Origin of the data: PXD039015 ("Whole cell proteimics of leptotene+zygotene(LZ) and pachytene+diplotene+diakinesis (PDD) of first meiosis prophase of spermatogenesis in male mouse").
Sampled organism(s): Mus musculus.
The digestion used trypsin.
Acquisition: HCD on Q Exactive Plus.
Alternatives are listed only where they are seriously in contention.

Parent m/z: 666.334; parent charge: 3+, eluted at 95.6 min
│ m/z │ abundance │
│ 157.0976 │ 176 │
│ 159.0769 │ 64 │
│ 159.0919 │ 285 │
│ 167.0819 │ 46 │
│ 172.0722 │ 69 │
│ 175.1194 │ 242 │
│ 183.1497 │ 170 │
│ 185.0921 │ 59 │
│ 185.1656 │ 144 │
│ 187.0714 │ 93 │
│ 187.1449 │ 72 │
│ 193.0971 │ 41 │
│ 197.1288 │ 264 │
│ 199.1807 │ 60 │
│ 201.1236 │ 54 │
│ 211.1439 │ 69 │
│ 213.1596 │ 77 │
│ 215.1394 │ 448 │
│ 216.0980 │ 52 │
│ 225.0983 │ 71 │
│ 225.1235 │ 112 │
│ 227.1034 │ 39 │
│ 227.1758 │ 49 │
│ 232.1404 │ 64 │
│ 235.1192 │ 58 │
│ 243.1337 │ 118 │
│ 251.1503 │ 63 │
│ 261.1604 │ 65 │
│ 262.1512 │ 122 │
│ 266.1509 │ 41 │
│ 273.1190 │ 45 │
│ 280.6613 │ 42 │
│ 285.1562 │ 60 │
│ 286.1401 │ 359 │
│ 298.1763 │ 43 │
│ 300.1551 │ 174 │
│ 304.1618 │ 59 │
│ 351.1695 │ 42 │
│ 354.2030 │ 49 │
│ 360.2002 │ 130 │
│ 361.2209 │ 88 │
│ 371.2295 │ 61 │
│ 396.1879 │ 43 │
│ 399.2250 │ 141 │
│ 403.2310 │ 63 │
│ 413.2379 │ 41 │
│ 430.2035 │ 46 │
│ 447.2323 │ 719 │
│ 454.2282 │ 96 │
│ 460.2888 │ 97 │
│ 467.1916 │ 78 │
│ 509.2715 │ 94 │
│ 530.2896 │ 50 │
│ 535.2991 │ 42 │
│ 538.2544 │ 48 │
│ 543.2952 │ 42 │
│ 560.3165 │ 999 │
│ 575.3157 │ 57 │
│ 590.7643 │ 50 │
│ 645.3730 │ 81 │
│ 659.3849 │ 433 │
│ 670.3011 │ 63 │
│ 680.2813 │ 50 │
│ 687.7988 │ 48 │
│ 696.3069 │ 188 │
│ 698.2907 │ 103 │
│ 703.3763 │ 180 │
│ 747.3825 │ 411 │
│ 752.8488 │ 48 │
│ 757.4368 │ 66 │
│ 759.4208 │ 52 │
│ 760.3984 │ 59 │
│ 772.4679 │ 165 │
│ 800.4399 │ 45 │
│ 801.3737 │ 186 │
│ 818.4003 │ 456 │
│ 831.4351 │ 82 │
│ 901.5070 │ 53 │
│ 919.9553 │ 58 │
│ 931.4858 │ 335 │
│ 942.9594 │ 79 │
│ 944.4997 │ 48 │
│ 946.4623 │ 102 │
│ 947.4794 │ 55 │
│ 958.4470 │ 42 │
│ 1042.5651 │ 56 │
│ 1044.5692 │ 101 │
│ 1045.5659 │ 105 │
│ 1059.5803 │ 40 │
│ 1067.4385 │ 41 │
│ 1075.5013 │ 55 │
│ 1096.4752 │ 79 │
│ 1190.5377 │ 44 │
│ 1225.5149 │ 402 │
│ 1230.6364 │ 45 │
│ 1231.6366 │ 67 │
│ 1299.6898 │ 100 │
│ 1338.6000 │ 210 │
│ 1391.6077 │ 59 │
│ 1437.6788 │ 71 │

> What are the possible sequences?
{"GTWESHPETAELVLSQGR": "confident"}

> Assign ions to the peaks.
{"159.0769": "b2", "159.0919": "W immonium", "175.1194": "y1", "232.1404": "y2", "273.1190": "int. SQG", "280.6613": "y5²⁺", "360.2002": "y3", "413.2379": "int. AELV", "430.2035": "y4-NH3", "447.2323": "y4", "543.2952": "y5-NH3", "560.3165": "y5", "659.3849": "y6", "680.2813": "b6-H2O", "698.2907": "b6", "772.4679": "y7", "818.4003": "y15-NH3²⁺", "901.5070": "y8", "919.9553": "y16²⁺", "1096.4752": "b10", "1225.5149": "b11", "1299.6898": "y12", "1338.6000": "b12", "1437.6788": "b13"}

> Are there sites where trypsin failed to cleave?
No missed cleavages.

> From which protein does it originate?
Guanine nucleotide-binding protein-like 1 (Gnl1, P36916), residues 528 to 545.